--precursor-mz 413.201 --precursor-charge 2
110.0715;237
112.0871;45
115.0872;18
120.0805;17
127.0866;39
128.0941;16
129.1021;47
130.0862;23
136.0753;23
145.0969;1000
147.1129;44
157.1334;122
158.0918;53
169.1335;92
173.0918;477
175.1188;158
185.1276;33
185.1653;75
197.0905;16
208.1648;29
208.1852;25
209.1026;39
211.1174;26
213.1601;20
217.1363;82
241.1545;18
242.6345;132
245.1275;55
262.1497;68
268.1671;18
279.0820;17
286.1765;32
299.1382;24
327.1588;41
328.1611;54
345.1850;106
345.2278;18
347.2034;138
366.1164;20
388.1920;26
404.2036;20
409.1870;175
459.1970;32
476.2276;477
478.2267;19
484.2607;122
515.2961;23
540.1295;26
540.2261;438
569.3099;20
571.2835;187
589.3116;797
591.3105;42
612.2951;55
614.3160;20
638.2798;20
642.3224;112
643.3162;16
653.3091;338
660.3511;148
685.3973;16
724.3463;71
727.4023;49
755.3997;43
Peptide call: TALMM(ox)SR
Confidence: strong, 95%
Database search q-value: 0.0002; Measured neutral mass: 824.387 Da; Residues whose order the peaks leave open: none
Fragment ions:
imm. R-17	112.0871
a2	145.0969
int AL-28	157.1334
y1-17	158.0918
b2	173.0918
y1	175.1188
int AL	185.1276
y2-17	245.1275
y2	262.1497
b3-18	268.1671
int MM(ox)	279.0820
b3	286.1765
y5^2+	327.1588
y3-64	345.1850
int MM(ox)S	366.1164
y3	409.1870
y4-64	476.2276
y4	540.2261
y5-64	589.3116
y5	653.3091
y6-64	660.3511
y6	724.3463

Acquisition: The protease used was trypsin. Fragmentation by HCD; spectra measured on Q Exactive.